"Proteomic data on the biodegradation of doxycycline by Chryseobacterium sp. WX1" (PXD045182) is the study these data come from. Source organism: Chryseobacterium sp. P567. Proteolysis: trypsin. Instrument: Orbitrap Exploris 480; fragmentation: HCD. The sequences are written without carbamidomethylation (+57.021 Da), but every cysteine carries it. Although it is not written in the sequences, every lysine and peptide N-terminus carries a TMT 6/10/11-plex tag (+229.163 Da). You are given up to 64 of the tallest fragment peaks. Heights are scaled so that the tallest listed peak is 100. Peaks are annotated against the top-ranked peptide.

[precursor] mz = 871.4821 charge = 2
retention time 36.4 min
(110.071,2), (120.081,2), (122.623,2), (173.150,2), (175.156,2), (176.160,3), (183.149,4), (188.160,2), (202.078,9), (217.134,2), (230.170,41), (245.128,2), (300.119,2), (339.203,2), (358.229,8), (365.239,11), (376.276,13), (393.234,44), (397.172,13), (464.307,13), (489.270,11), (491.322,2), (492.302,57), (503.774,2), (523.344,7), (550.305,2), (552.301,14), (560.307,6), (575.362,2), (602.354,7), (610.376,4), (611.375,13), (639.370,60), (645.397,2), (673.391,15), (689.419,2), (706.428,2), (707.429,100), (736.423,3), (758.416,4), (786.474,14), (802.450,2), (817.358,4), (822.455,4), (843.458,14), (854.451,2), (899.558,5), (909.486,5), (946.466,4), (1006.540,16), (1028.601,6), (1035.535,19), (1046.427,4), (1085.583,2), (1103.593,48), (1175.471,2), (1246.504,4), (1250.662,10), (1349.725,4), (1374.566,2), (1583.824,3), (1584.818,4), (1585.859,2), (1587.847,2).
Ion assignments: 376.28 = y1, 523.34 = y2, 610.38 = y3, 707.43 = y4, 822.46 = y5, 909.49 = y6, 1006.54 = y7, 503.77 = y7 2+, 1103.59 = y8, 552.30 = y8 2+, 1250.66 = y9, 1349.73 = y10, 393.23 = b1, 492.30 = b2, 639.37 = b3, 736.42 = b4, 1035.54 = b7, 689.42 = y4-H2O, 1085.58 = y8-H2O, 365.24 = a1, 464.31 = a2, 611.38 = a3, 217.13 = int(FP-CO), 245.13 = int(FP), 300.12 = int(PSD), 397.17 = int(PPSD), 120.08 = imm. F, 230.17 = intact tag
Putative peptide: YVFPPSDPSFK (firm, 99%)
Formula: C79[13C]8H126N14[15N]2O21
Precursor error: +0.2 ppm
Explained intensity: 76%
Neutral mass: 1740.950 Da
Order not shown by the fragments: none